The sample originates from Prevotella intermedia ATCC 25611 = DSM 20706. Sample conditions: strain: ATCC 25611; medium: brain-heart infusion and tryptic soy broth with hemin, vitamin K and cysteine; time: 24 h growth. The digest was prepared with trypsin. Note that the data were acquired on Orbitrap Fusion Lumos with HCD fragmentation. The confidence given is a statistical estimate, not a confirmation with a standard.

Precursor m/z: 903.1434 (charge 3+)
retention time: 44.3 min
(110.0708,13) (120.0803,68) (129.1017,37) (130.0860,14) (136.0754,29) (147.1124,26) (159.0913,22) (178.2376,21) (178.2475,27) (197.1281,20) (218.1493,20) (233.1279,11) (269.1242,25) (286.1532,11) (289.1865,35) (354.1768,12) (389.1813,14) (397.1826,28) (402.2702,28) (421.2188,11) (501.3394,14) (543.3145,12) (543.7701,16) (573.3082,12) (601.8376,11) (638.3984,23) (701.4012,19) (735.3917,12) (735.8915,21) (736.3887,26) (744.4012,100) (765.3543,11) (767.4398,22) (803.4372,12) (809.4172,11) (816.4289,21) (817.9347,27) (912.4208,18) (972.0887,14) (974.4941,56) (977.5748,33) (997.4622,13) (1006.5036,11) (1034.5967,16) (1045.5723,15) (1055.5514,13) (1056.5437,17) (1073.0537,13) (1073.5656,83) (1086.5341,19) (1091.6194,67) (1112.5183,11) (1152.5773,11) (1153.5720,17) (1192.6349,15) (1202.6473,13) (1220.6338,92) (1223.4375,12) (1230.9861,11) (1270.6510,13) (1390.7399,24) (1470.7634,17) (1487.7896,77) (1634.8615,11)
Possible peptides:
- KMSQLLDSAVFPGNQGGPLEHVIAAK (0.99)
PTMs: none; Theoretical neutral mass: 2706.4163 Da; Error: -2.9 ppm; Bond coverage: 16 of 25; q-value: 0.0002; Stretches of unproven order: K1-L6, S8-A9, G13-Q15, P18-L19
What each peak is:
imm H	110.0708
imm F	120.0803
y1-H2O+	129.1017
y1-NH3+	130.0860
y1+	147.1124
y2+	218.1493
internal-PGN	269.1242
y3+	289.1865
internal-PGNQ	397.1826
y4+	402.2702
y5+	501.3394
y6+	638.3984
b6+	701.4012
y15-H2O++	735.3917
y15-NH3++	735.8915
y15-NH3++ iso1	736.3887
y15++	744.4012
y7+	767.4398
y16-NH3++	809.4172
b7+	816.4289
y16++	817.9347
b9+	974.4941
y9+	977.5748
y10+	1034.5967
a10+	1045.5723
b10-H2O+	1055.5514
b10-NH3+	1056.5437
b10+	1073.5656
y11+	1091.6194
b22++	1153.5720
a11+	1192.6349
b11+	1220.6338
y14+	1390.7399
y15+	1487.7896
y16+	1634.8615